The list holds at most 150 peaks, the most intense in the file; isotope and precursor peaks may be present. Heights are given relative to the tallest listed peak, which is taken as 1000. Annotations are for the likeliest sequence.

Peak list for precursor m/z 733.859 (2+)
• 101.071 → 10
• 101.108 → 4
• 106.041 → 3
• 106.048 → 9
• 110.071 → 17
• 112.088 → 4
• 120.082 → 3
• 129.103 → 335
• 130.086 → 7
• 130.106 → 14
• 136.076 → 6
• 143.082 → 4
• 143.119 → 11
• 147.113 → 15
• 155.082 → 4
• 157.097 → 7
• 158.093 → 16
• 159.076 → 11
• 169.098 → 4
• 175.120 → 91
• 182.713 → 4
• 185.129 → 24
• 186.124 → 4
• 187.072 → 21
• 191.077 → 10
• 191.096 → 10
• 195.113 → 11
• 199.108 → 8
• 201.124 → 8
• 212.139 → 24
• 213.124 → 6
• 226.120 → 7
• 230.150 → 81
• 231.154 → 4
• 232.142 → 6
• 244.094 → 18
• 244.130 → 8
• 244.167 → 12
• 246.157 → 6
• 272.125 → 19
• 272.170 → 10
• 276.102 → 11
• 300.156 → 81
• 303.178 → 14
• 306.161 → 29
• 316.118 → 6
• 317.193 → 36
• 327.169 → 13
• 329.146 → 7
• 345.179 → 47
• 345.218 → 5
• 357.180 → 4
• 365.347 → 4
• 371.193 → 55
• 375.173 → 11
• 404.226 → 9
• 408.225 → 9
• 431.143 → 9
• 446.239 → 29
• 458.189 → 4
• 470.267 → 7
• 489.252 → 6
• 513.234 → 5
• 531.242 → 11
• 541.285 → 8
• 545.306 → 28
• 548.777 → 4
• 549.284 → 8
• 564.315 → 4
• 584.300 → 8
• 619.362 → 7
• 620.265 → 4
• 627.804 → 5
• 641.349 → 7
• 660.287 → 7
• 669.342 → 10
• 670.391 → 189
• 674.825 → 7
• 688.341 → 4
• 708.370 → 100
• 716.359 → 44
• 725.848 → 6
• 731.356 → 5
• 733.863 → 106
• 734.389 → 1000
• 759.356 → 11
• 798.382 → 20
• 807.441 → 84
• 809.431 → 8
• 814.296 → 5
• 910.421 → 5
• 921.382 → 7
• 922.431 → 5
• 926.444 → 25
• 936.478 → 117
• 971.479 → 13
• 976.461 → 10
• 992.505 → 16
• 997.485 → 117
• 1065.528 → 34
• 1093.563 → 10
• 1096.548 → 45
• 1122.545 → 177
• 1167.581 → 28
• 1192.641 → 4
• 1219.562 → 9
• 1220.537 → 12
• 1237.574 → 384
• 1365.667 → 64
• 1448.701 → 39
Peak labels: 101.11 is K immonium; 112.09 is R-NH3 immonium; 136.08 is Y immonium; 143.08 is internal AA; 158.09 is y1-NH3; 159.08 is internal GE-CO; 175.12 is y1; 187.07 is internal GE; 212.14 is b2-H2O; 213.12 is b2-NH3; 230.15 is b2; 231.15 is b2 isotope; 244.13 is internal KD; 246.16 is y2; 272.13 is internal EAA; 300.16 is internal VEA; 316.12 is internal GEE; 317.19 is y3; 327.17 is b3-H2O; 345.18 is b3; 371.19 is internal VEAA; 404.23 is y7++; 431.14 is internal DGEE; 446.24 is y4; 513.23 is b5-H2O; 531.24 is b5; 545.31 is y5; 660.29 is b6; 674.83 is y12-NH3++; 708.37 is y6; 731.36 is a7; 733.86 is parent++; 759.36 is b7; 807.44 is y7; 936.48 is y8; 1065.53 is y9; 1122.55 is y10; 1219.56 is y11-H2O; 1220.54 is y11-NH3; 1237.57 is y11; 1365.67 is y12
Top hit: TKDGEEVYVEAAR (prob. 0.99)
Modified residues: none | Formula: C62H99N17O24 | Species: Streptomyces rimosus | Residues the ladder does not order: none

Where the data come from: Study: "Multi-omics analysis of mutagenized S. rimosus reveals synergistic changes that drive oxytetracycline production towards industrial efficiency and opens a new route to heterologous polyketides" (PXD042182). Material from Streptomyces rimosus subsp. rimosus was analysed. Protein cleavage by trypsin. Source instrument: Q Exactive HF. These are deconvoluted peaks, so an ion of higher charge, the precursor included, can appear at its 1+ m/z.